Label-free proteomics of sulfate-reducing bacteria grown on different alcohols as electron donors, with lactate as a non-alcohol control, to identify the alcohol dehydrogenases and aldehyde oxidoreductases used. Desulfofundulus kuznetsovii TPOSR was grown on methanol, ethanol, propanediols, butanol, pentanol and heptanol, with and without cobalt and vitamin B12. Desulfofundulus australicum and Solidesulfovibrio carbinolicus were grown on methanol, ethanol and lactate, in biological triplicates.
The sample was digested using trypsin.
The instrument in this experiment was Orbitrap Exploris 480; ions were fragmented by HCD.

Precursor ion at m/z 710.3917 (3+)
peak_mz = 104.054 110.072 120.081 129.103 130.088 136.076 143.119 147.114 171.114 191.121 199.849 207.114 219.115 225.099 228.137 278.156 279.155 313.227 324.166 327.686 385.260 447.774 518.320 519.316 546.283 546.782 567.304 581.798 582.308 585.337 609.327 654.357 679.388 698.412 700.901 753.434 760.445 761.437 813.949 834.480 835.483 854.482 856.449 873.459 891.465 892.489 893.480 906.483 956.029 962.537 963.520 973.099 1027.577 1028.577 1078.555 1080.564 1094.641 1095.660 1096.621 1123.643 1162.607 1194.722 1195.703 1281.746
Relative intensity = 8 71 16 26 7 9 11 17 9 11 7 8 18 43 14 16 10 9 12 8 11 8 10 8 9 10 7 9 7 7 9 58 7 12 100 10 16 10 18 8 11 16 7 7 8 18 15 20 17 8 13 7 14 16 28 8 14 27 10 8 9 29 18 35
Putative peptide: AFVGQPAAVVEALTVPGDLPR and a sodium ion in place of a proton (+21.982 Da), position not fixed by the fragments
Reliability: 40%
Explained peaks: 120.081 [immonium F], 191.121 [a2+], 219.115 [b2+], 279.155 [y5++], 327.686 [y6++], 385.260 [y3+], 582.308 [b6-H2O+], 654.357 [y6+], 753.434 [y7+], 813.949 [y16++], 854.482 [y8+], 906.483 [y18++], 956.029 [y19++], 1162.607 [b12+]